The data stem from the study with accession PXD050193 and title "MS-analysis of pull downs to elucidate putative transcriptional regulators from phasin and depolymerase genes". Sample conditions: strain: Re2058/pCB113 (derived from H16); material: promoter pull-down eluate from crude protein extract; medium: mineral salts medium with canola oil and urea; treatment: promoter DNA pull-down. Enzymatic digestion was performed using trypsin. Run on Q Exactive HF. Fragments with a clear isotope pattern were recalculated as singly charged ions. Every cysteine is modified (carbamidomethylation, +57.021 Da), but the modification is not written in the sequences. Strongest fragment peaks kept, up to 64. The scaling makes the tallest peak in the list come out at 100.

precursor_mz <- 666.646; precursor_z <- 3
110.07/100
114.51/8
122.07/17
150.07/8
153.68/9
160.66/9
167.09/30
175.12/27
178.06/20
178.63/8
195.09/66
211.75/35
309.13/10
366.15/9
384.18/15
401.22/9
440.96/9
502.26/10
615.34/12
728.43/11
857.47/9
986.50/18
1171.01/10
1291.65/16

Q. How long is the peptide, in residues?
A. 17 amino acid residues.

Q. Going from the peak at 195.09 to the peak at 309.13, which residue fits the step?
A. The match is asparagine (N): gap 114.04, residue mass 114.04.

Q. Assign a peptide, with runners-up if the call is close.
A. GHNNHM(ox)PAHEEILTPER
Estimated confidence: 99%

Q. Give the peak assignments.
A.
110.07,immonium H
167.09,a_2
175.12,y_1
195.09,b_2
309.13,b_3
366.15,internal HNN
384.18,y_3-NH3
401.22,y_3
502.26,y_4
615.34,y_5
728.43,y_6
857.47,y_7
986.50,y_8
1291.65,y_11